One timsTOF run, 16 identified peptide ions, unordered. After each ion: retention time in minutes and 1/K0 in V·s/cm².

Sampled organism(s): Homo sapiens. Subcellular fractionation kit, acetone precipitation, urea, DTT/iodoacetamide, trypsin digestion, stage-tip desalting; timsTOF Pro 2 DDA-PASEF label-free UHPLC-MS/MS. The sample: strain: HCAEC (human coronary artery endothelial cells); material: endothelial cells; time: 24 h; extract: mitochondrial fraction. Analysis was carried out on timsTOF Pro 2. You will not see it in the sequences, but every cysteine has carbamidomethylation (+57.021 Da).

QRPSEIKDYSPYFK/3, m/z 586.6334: 18.5 min, 1/K0 0.854
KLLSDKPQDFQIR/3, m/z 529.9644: 19.9 min, 1/K0 0.812
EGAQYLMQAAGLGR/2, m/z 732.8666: 33.4 min, 1/K0 0.976
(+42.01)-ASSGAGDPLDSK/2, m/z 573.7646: 17.5 min, 1/K0 0.878
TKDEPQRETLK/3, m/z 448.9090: 7.0 min, 1/K0 0.751
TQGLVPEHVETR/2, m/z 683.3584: 13.5 min, 1/K0 0.976
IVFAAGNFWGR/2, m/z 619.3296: 40.3 min, 1/K0 0.909
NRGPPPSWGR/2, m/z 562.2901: 8.8 min, 1/K0 0.844
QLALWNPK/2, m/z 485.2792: 27.0 min, 1/K0 0.818
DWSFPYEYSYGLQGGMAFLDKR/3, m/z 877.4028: 50.4 min, 1/K0 1.074
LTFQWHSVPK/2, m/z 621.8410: 24.6 min, 1/K0 0.914
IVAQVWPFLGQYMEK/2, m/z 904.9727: 49.9 min, 1/K0 1.108
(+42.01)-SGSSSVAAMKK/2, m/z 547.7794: 9.1 min, 1/K0 0.872
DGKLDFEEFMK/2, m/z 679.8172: 35.8 min, 1/K0 0.961
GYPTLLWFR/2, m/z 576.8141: 46.1 min, 1/K0 0.892
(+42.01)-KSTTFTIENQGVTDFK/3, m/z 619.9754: 30.1 min, 1/K0 0.867